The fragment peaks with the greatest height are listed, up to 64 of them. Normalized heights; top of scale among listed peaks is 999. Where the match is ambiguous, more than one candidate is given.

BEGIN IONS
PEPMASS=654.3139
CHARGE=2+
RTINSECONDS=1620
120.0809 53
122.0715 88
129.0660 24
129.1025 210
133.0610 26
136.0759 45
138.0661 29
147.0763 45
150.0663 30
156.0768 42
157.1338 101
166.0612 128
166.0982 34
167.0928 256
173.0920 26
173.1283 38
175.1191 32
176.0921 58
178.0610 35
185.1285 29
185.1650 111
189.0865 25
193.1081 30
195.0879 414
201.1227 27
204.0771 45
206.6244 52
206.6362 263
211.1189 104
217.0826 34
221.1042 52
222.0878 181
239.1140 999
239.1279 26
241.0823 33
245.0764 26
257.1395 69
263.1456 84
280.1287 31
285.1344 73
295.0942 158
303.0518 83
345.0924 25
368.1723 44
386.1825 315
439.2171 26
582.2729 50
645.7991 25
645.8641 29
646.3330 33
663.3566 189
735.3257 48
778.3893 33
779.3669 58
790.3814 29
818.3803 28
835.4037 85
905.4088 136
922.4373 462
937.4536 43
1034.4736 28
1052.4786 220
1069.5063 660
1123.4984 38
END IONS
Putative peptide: THFSGDVQRFN - very strong
Modifications: none
Calculated mass: 1306.6054 Da
Error: +6.0 ppm
Explained intensity: 53%
Backbone bonds with an ion: 7 of 10
Protein match: Catalase (CAT, P00432)
Protein's organism: Bos taurus
Measured neutral mass: 1306.613 Da
Stretches of unproven order: T1-H2, V7-R9
Assigned peaks: 133.0610 y1, 280.1287 y2, 663.3566 y5, 778.3893 y6, 835.4037 y7, 922.4373 y8, 1069.5063 y9, 239.1140 b2, 386.1825 b3, 646.3330 y5-NH3, 818.3803 y7-NH3, 905.4088 y8-NH3, 1052.4786 y9-NH3, 221.1042 b2-H2O, 368.1723 b3-H2O, 211.1189 a2, 645.7991 parent-NH3(2+), 257.1395 int(HF-CO), 285.1344 int(HF), 120.0809 imm. F

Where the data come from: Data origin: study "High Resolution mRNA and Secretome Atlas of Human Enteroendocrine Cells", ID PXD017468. The specimen is from Homo sapiens. Sample details: material: organoid conditioned medium; treatment: forskolin; dose: 10 µM; time: 24 h secretion after 5 days differentiation; extract: 10 kDa filtrate, endogenous peptides. The sample was digested using trypsin. Instrument = Q Exactive HF; fragmentation = HCD.